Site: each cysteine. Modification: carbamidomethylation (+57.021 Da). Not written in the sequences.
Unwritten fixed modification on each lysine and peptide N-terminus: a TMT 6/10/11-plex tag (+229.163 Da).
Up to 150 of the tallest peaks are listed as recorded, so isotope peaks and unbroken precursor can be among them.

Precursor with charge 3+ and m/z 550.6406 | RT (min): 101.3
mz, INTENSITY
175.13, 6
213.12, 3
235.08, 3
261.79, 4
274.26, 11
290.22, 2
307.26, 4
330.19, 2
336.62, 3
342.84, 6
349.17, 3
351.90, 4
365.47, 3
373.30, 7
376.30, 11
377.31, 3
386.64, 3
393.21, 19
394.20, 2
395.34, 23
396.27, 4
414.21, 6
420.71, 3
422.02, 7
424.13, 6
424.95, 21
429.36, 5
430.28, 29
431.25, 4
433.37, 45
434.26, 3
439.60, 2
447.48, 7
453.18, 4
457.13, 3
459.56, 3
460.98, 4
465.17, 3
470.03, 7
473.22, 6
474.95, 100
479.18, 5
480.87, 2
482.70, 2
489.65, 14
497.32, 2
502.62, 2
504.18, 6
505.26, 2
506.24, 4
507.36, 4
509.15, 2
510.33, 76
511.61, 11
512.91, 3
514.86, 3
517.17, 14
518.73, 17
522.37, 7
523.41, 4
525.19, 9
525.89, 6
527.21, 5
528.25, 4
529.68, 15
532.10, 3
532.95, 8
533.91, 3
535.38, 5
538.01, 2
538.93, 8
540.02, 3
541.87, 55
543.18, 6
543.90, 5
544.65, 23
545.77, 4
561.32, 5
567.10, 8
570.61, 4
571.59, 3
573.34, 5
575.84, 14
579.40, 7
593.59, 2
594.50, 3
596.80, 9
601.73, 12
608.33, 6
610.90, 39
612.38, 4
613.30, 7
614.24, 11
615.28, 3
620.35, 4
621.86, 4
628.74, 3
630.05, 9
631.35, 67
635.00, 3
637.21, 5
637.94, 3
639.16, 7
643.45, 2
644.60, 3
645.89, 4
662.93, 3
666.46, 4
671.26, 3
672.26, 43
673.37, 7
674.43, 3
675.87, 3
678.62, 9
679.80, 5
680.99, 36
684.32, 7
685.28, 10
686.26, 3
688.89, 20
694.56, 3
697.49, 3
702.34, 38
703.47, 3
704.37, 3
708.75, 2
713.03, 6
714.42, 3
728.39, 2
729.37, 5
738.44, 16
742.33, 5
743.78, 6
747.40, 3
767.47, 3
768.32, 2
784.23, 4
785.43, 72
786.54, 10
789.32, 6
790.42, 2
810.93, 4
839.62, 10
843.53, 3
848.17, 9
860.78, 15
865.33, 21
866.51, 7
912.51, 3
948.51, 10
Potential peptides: {"LAEEIYANSGVVR": "99%"}
Molecular formula: C70[13C]4H121N18[15N]O23 | Calculated monoisotopic mass: 1648.8987 Da | Precursor mass error: +0.8 ppm | Cleavages seen: 10 of 12 | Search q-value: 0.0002 | From protein: Cleavage stimulation factor 50 kDa subunit (PAPYR_5772, A0ABQ8UK13) | Location: 77-89 | Residues whose order the peaks leave open: L1-A2
Explained peaks:
y1 175.13
y2 274.26
y3 373.30
b5^2+ 393.21
b2 414.21
y4 430.28
y4 M+1 431.25
y8^2+ 433.37
b6^2+ 474.95
y9^2+ 489.65
b7^2+ 510.33
y5 517.17
b3-H2O 525.19
precursor-H2O^3+ 544.65
b9-H2O^2+ 601.73
b9^2+ 610.90
y6-NH3 614.24
y6-NH3 M+1 615.28
y6 631.35
b4 672.26
b4 M+1 673.37
y7-NH3 685.28
y7-NH3 M+1 686.26
b11^2+ 688.89
y7 702.34
y7 M+1 703.47
b12^2+ 738.44
b5 785.43
b5 M+1 786.54
y8 865.33
y8 M+1 866.51
b6 948.51

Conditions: Sample organism: Paratrimastix pyriformis. Recorded for this sample: material: cells; tmt channels: differential centrifugation subcellular fractions (LOPIT). Digestion protease: trypsin. Measured on Orbitrap Fusion (CID). Low-resolution MS/MS; allow 0.5 m/z on fragment masses.